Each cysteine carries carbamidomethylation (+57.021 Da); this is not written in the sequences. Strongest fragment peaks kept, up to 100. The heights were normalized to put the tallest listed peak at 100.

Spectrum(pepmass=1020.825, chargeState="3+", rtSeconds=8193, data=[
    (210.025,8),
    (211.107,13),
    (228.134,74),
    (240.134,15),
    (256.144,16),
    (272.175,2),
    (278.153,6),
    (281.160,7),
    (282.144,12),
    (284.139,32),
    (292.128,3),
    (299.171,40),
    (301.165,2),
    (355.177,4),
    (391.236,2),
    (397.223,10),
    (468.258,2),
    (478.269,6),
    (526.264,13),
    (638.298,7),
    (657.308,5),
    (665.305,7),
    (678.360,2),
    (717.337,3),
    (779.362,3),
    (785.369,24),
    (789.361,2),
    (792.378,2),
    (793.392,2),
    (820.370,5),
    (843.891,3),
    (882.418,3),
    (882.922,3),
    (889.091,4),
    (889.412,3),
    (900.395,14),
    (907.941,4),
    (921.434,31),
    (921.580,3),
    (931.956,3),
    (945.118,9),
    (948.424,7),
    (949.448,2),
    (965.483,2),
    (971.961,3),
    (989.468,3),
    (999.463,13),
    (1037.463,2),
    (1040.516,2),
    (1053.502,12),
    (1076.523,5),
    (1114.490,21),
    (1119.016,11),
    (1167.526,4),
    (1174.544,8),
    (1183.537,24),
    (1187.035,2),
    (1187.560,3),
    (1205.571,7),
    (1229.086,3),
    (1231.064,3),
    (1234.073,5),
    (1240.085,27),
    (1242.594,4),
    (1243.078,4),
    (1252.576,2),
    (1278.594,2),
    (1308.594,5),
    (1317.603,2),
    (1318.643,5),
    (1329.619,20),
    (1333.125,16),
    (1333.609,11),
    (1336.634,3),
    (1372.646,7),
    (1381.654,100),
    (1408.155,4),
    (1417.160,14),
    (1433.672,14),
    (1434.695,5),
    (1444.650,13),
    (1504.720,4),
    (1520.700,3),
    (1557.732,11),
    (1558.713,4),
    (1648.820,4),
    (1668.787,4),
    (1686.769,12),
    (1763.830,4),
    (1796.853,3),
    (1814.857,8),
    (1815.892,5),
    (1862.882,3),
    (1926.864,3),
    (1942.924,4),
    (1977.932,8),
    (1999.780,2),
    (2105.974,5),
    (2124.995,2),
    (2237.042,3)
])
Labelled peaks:
- 278.15: y2
- 391.24: y3
- 478.27: y4
- 638.30: y5
- 785.37: y6
- 900.40: y7
- 999.46: y8
- 1114.49: y9
- 1242.59: y10
- 1329.62: y11
- 665.31: y11^2
- 1444.65: y12
- 1557.73: y13
- 779.36: y13^2
- 1686.77: y14
- 843.89: y14^2
- 1814.86: y15
- 907.94: y15^2
- 1942.92: y16
- 971.96: y16^2
- 2105.97: y17
- 1053.50: y17^2
- 2237.04: y18
- 1119.02: y18^2
- 1183.54: y19^2
- 1240.09: y20^2
- 1333.13: y21^2
- 1381.65: y22^2
- 921.43: y22^3
- 1417.16: y23^2
- 945.12: y23^3
- 228.13: b2
- 299.17: b3
- 1668.79: y14-H2O
- 1796.85: y15-H2O
- 1174.54: y19-H2O^2
- 1231.06: y20-H2O^2
- 1372.65: y22-H2O^2
- 1408.16: y23-H2O^2
- 211.11: b2-NH3
- 281.16: b3-H2O
- 282.14: b3-NH3
- 678.36: b6-NH3
- 965.48: b16-NH3^2
- 256.14: int(PW-CO)
- 284.14: int(PW)
- 292.13: int(YQ)
- 355.18: int(APW)
- 397.22: int(PWL)
- 468.26: int(LAPW)
- 526.26: int(PWLE)
- 657.31: int(PWLEM)
- 820.37: int(PWLEMY)
Proposed sequence: NLAPWLEMYQKELDSKDVDFCSLMK - very strong
Modifications: only the fixed ones | Backbone bonds with an ion: 22 of 24 | Residues whose order the peaks leave open: N1-L2, M24-K25

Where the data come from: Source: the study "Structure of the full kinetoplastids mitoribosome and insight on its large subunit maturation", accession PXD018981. Species in the dataset: Leishmania tarentolae and Trypanosoma cruzi cruzi. Digestion enzyme: trypsin. Measured on Q Exactive.